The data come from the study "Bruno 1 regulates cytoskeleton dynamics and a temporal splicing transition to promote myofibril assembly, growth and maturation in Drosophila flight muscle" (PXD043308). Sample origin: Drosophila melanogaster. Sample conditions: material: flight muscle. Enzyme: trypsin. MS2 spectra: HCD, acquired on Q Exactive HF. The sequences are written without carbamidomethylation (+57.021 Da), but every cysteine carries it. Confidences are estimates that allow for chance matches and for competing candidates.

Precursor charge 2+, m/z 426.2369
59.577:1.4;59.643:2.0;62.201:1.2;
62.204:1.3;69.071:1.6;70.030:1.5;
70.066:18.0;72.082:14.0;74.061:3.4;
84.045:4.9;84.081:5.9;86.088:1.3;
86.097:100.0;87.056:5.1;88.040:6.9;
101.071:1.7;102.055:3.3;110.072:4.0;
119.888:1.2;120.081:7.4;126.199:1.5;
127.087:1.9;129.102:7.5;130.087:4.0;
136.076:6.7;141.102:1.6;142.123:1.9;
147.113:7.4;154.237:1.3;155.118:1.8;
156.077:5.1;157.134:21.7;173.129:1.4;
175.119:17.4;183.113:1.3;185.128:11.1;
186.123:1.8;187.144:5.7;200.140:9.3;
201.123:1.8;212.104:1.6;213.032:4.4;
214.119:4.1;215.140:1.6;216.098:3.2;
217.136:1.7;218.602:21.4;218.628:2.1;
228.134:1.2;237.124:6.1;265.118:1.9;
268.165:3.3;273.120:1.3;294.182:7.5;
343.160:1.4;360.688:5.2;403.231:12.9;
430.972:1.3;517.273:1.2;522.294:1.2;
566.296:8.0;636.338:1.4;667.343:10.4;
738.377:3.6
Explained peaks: 175.119 -> y1, 403.231 -> y3, 566.296 -> y4, 667.343 -> y5, 738.377 -> y6, 185.128 -> b2, 273.120 -> y2-NH3, 360.688 -> y6-H2O++, 268.165 -> b3-H2O, 157.134 -> a2, 237.124 -> int(TY-CO), 265.118 -> int(TY), 74.061 -> T immonium, 86.097 -> L/I immonium, 88.040 -> D immonium, 136.076 -> Y immonium
Best match: LATYIDR
Confidence in the match: confident
Could also be: -
Elemental formula: C38H62N10O12
Error: +5.1 ppm
Cleavages seen: 5 of 6
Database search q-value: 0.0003
From protein: Lamin Dm0 (Lam, P08928)
Location: 65-71
Order taken from the database: I5-D6